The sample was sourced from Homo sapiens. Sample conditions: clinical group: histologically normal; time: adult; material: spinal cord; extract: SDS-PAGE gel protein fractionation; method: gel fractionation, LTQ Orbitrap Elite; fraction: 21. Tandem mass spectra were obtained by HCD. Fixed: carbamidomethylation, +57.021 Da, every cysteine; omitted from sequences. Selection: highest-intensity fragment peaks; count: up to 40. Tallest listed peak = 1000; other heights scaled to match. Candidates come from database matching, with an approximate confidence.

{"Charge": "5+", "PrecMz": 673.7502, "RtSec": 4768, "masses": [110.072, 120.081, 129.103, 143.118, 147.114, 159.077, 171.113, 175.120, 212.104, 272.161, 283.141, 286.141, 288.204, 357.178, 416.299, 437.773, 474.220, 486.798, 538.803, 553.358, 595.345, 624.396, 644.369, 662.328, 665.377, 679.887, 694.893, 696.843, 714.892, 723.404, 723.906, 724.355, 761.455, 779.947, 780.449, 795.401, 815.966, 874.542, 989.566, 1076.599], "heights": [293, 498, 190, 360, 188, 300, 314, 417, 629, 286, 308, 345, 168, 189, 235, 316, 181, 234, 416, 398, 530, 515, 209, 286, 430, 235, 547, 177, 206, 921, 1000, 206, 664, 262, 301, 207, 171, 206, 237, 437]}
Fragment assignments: [(110.072, "imm(H)"), (143.118, "a2"), (171.113, "b2"), (272.161, "internal-ALS"), (283.141, "internal-PNA"), (286.141, "b3"), (357.178, "b4"), (696.843, "b14^2"), (780.449, "y14^2")]
Top candidate: VADALTNAVAHVDDMPNALSALSDLHAHKLRV
Confidence: low
Also possible: none close